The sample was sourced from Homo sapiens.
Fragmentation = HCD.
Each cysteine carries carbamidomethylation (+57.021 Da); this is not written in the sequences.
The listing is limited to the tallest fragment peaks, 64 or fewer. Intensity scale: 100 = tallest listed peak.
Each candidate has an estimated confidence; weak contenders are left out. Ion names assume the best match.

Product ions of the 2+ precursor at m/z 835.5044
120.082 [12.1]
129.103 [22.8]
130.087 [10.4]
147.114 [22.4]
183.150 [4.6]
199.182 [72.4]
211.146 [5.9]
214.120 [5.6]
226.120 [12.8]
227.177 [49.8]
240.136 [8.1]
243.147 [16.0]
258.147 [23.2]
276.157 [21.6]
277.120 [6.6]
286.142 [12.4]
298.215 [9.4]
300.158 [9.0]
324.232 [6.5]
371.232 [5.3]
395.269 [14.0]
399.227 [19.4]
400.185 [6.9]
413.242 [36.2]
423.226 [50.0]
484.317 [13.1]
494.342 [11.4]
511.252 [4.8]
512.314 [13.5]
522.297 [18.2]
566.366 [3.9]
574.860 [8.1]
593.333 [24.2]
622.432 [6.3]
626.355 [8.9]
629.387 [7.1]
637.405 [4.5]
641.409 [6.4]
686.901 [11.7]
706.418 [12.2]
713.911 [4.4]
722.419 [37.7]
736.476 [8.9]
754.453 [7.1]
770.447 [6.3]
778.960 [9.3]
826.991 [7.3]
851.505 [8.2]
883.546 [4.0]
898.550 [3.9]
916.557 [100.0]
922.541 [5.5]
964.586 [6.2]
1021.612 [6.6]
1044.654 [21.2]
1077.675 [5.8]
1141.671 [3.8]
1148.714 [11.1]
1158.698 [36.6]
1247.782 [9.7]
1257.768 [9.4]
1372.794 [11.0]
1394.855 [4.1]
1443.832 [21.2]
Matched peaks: 120.082 immonium F; 129.103 y(1)-H2O; 130.087 y(1)-NH3; 147.114 y(1); 183.150 internal PI-CO; 199.182 a(2); 211.146 internal PI; 214.120 internal VN; 227.177 b(2); 243.147 internal NK; 258.147 y(2)-H2O; 276.157 y(2); 277.120 internal FE; 286.142 internal ADV; 298.215 b(3); 300.158 internal IAD; 324.232 internal PII; 395.269 internal PIIA; 399.227 internal IADV; 400.185 internal ADVN; 413.242 b(4); 423.226 y(3); 484.317 a(5); 512.314 b(5); 522.297 y(4); 574.860 b(11)++; 593.333 y(5); 626.355 b(6); 629.387 y(11)++; 641.409 internal PIIAVF; 686.901 y(12)++; 706.418 y(6); 713.911 y(13)-NH3++; 722.419 y(13)++; 754.453 b(7); 770.447 y(14)-NH3++; 778.960 y(14)++; 826.991 precursor-NH3++; 851.505 b(8); 898.550 y(8)-H2O; 916.557 y(8); 964.586 b(9); 1044.654 y(9); 1077.675 b(10); 1141.671 y(10)-NH3; 1148.714 b(11); 1158.698 y(10); 1247.782 b(12); 1257.768 y(11); 1372.794 y(12); 1394.855 b(13); 1443.832 y(13)
Shortlist:
#1 LIADVNKPIIAVFEK | 99%
Modified residues: none
Calculated monoisotopic mass: 1668.9814 Da
Precursor mass error: +7.7 ppm
Explained intensity: 92%
Cleavages seen: 14 of 14
Protein match: Dedicator of cytokinesis protein 10 (DOCK10, Q96BY6)
Stretches of unproven order: none